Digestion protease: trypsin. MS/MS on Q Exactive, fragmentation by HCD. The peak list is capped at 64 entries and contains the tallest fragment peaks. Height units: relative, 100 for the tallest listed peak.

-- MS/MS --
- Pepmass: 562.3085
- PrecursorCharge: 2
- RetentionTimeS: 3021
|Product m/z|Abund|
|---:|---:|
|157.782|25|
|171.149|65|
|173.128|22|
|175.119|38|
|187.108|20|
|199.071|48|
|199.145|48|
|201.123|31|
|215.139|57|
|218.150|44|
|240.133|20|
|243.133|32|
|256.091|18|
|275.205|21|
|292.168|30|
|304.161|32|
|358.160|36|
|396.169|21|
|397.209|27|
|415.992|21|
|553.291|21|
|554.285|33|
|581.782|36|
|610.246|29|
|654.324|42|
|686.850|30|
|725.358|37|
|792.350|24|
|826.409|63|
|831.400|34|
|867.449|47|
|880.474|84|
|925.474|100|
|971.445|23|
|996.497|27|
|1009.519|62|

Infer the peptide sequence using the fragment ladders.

The precursor, m/z 562.3085 with charge state 2+, has neutral mass 1122.602 Da.

Starting from water plus a proton (19.018), the y series reads from the C-terminus:
y1 175.119: +156.101 = R
y(n) 654.324: +479.205 = a gap (residues unknown)
y(n) 725.358: +71.034 = A
y(n) 826.409: +101.051 = T
y(n) 925.474: +99.065 = V
From: last y ion; to: whole peptide (MH+); difference: 198.14 = a mass that would fit V + V

The steps fix (198.14 Da)VTA(479.205 Da)R, where a mass stands for residues that they leave open.

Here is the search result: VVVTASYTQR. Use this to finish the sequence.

Gap 198.14 -> VV (198.137)
Gap 479.205 -> SYTQ (479.202)
Its calculated mass is 1122.603 Da, and the precursor gives 1122.602.

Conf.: firm, 99%
Interpreted peaks: 925.474 y8, 171.149 a2, 826.409 y7, 199.145 b2, 654.324 y5, 175.119 y1, 725.358 y6